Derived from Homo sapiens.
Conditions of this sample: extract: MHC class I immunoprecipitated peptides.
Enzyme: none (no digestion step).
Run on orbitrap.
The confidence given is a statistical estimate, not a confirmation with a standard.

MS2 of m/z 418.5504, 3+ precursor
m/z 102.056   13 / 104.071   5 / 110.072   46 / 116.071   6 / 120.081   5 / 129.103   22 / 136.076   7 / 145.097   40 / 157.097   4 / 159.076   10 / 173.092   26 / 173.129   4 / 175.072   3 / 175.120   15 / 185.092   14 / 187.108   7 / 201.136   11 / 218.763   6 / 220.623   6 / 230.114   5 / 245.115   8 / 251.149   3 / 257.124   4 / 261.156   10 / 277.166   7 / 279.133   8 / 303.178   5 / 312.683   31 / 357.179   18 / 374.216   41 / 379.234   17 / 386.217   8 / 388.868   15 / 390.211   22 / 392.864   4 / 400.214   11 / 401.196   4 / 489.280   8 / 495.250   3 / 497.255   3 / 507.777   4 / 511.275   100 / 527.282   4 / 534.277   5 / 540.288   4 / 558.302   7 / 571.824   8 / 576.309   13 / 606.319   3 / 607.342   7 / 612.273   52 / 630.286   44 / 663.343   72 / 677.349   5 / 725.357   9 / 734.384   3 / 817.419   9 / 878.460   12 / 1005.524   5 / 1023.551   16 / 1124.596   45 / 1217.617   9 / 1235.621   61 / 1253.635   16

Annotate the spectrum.
374.216 = y3, 511.275 = y4, 312.683 = y5^2, 1023.551 = y8, 1124.596 = y9, 630.286 = b5, 878.460 = y7-17, 612.273 = b5-18, 725.357 = b6-18, 102.056 = a1, 1253.635 = parent, 230.114 = int TQ, 251.149 = int IH, 386.217 = int TQR, 110.072 = immonium H

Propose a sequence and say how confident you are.
ETQRDIHQRA
Conf.: confident, 98%

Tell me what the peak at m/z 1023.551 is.
At m/z 1023.551: y8, corresponding to the last 8 residues (QRDIHQRA), charge 1+.

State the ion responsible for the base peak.
Ion y4 is the peak at m/z 511.275: the last 4 residues (HQRA), charge 1+.